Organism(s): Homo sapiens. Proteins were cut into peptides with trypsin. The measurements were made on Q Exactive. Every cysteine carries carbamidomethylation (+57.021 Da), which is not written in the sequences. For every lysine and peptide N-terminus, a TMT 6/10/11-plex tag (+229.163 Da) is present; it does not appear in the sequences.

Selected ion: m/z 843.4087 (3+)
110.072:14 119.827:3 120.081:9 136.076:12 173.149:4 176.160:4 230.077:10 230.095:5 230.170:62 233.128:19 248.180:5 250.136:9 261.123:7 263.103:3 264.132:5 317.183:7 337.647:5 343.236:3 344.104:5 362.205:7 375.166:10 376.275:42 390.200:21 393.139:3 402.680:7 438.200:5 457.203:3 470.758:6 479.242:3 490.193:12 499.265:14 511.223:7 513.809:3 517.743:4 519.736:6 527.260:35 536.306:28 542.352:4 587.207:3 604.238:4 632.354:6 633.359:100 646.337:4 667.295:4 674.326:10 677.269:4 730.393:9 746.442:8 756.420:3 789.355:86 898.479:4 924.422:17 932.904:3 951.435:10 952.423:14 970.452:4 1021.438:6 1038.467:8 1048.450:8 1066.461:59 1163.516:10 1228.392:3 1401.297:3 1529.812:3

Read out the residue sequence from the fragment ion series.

The precursor ion (m/z 843.4087, charge 3+) has a neutral mass of 2527.204 Da.

Reading from the C-terminal end, the y series starts at water plus a proton (19.018):
y1 376.275: +357.257 = K(+229.16)
y2 536.306: +160.031 = C(+57.02)
y3 633.359: +97.053 = P
y4 746.442: +113.083 = L/I
MH+ exceeds the last y ion by 1781.77, corresponding to a stretch of undetermined residues

b ladder (N-terminus first), start = proton (1.007):
b1 390.200: +389.193 = C(+57.02) with the terminal +229.16
b2 527.260: +137.060 = H
b3 674.326: +147.066 = F
b4 789.355: +115.029 = D
b5 952.423: +163.068 = Y
b6 1066.461: +114.038 = N
b7 1163.516: +97.055 = P

The complement of y 746.442 lies 619.26 from b 1163.516: a stretch of undetermined residues

From these steps alone: CHFDYNP[619.26]LPCK. L is written for L/I.

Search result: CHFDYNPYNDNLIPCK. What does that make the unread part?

Gap 619.26 -> YNDNL (619.260)
Calculated mass 2527.203 Da; observed 2527.204 Da.

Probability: 99%
Explained peaks:
110.072 imm. H
120.081 imm. F
136.076 imm. Y
230.077 int ND
230.170 cleaved tag
233.128 int PY-CO
261.123 int PY
263.103 int FD
264.132 b2(2+)
317.183 y3(2+)
362.205 a1
375.166 int YNP
376.275 y1
390.200 b1
393.139 int DYN
457.203 int NDNL
490.193 int DYNP
499.265 a2
527.260 b2
536.306 y2
604.238 int PYNDN
633.359 y3
646.337 a3
674.326 b3
746.442 y4
789.355 b4
924.422 a5
952.423 b5
1038.467 a6
1048.450 b6-H2O
1066.461 b6
1163.516 b7